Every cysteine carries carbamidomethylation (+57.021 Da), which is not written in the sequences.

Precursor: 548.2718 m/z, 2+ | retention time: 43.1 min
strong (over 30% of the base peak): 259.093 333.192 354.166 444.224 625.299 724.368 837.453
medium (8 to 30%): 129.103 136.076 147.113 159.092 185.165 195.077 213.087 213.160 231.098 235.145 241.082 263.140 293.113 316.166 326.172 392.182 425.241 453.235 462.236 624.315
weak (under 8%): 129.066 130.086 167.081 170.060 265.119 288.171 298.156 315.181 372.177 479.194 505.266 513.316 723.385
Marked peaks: y1+ +K at 147.113; y2+ +W at 333.192; y3+ +Q[Deamidated] at 462.236; y4+ +Y at 625.299; y5+ +V at 724.368; y6+ +I at 837.453; b2+ +EE at 259.093; b3+ +I at 372.177; y1-H2O+ at 129.103; y1-NH3+ at 130.086; y2-H2O+ at 315.181; y2-NH3+ at 316.166; y3-H2O+ at 444.224; b2-H2O+ at 241.082; b3-H2O+ at 354.166; b4-H2O+ at 453.235; a2+ at 231.098; int. IV-CO at 185.165; int. IV at 213.160; int. VY-CO at 235.145; int. VY at 263.140; int. YQ[Deamidated]-CO at 265.119; int. YQ[Deamidated] at 293.113; int. VYQ[Deamidated] at 392.182; int. YQ[Deamidated]W at 479.194; int. EIVY at 505.266; immonium Y at 136.076; immonium W at 159.092
Top candidate: EEIVYQ[Deamidated]WK (99%)
Chemical formula: C52H74N10O16
Theoretical neutral mass: 1094.5284 Da
Mass error: +0.6 ppm
Cleavages seen: 6 of 7
Protein: Gamma-aminobutyric acid receptor subunit gamma-2 (GABRG2, P18507)
Protein positions: 216-223
Protein's organism: Homo sapiens
Observed mass: 1094.529 Da
Residues the ladder does not order: none

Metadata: Species: Homo sapiens. Digest: trypsin. Precursors were fragmented using HCD.